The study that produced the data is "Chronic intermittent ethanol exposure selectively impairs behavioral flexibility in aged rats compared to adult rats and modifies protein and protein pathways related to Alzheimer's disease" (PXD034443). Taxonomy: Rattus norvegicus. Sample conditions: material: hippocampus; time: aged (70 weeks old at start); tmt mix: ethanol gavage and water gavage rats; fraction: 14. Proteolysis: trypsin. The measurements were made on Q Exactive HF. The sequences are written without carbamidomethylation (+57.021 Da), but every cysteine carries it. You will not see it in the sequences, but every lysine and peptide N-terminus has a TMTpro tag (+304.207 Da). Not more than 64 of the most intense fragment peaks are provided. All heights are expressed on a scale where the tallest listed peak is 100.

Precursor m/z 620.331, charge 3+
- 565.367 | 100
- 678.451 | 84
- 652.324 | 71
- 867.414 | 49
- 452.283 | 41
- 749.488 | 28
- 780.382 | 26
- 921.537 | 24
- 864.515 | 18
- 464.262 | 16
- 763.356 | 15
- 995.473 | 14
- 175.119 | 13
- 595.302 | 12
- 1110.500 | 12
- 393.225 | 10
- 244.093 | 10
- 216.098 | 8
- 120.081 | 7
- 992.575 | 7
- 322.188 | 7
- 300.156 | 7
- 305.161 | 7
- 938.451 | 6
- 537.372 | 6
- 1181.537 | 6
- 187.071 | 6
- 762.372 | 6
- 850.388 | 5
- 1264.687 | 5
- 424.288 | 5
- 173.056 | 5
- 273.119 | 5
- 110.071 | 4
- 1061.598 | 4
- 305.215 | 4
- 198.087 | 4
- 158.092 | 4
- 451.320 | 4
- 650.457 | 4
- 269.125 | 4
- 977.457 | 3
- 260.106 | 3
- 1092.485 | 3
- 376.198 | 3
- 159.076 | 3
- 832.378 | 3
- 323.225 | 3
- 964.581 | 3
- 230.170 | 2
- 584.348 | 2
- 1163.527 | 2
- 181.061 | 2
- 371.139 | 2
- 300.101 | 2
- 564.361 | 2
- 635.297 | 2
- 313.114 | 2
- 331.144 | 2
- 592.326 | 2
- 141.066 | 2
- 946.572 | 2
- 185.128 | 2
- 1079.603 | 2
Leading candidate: FILADGASQGMAAFR
Conf.: 0.99
Mods: only the fixed ones
Explained intensity: 94%
Bonds covered: 14 of 14
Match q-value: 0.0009
Observed mass: 1857.971 Da
Marked peaks: b2 = 565.37 | b3 = 678.45 | y6 = 652.32 | y8 = 867.41 | b1 = 452.28 | b4 = 749.49 | y7 = 780.38 | b6 = 921.54 | b5 = 864.52 | y4 = 464.26 | y7-NH3 = 763.36 | y10 = 995.47 | y1 = 175.12 | y5 = 595.30 | y11 = 1110.50 | y3 = 393.23 | int(ADG) = 244.09 | int(SQ) = 216.10 | immonium F = 120.08 | b7 = 992.58 | y2 = 322.19 | int(LAD) = 300.16 | y2-NH3 = 305.16 | y9 = 938.45 | a2 = 537.37 | y12 = 1181.54 | int(AD) = 187.07 | y8-NH3 = 850.39 | b10 = 1264.69 | a1 = 424.29 | int(DG) = 173.06 | int(SQG) = 273.12 | b8-H2O = 1061.60 | tag ion = 305.22 | int(SQ-H2O) = 198.09 | y1-NH3 = 158.09 | a3 = 650.46 | y10-H2O = 977.46 | int(GMA) = 260.11 | y11-H2O = 1092.49 | y3-NH3 = 376.20 | int(AS) = 159.08 | a7 = 964.58 | y12-H2O = 1163.53 | y6-NH3 = 635.30 | int(GMAA) = 331.14 | int(AS-H2O) = 141.07 | int(LA) = 185.13 | b8 = 1079.60